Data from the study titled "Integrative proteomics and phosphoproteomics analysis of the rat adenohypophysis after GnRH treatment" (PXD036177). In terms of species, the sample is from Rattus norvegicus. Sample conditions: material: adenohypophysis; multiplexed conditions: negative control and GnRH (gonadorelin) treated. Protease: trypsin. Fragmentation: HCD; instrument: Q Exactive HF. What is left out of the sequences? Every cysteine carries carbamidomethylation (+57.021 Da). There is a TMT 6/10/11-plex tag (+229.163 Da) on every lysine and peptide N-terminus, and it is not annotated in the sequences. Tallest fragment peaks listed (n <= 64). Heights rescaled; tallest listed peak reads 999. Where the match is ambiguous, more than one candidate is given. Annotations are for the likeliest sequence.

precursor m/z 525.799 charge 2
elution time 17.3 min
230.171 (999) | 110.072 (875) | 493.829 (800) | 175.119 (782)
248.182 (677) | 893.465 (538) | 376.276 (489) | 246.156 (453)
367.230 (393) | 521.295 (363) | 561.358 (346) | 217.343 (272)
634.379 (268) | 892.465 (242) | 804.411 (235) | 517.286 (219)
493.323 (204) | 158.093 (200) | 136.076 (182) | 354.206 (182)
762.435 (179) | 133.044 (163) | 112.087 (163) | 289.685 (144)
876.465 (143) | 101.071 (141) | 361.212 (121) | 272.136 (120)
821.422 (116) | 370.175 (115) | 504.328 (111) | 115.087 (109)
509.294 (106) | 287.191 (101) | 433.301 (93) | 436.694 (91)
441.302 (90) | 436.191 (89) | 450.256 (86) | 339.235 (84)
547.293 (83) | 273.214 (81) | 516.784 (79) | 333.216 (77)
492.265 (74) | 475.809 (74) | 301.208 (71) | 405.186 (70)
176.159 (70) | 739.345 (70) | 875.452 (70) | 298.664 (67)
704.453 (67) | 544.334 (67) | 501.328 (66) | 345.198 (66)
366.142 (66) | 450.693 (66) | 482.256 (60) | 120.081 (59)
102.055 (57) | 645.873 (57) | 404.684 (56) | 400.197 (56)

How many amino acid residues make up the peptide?
7 residues long.

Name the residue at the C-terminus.
R, arginine.

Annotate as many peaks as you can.
- tag ion, 230.171
- y1, 175.119
- b3, 521.295
- b4, 634.379
- prec-NH3++, 517.286
- y1-NH3, 158.093
- imm Y, 136.076
- b5, 762.435
- imm R-NH3, 112.087
- b6, 876.465
- imm Q, 101.071
- y2-NH3, 272.136
- b1, 287.191
- b2, 450.256
- y3-NH3, 400.197

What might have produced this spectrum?
GYALQNR
Estimated probability: 99%

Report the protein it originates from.
Dedicator of cytokinesis 5 (Dock5, A0A8I5ZK89), residues 47 to 53.

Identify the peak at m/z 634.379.
m/z 634.379 is b4: the first 4 residues (GYAL), charge 1+.

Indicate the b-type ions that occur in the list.
b1, b2, b3, b4, b5 and b6.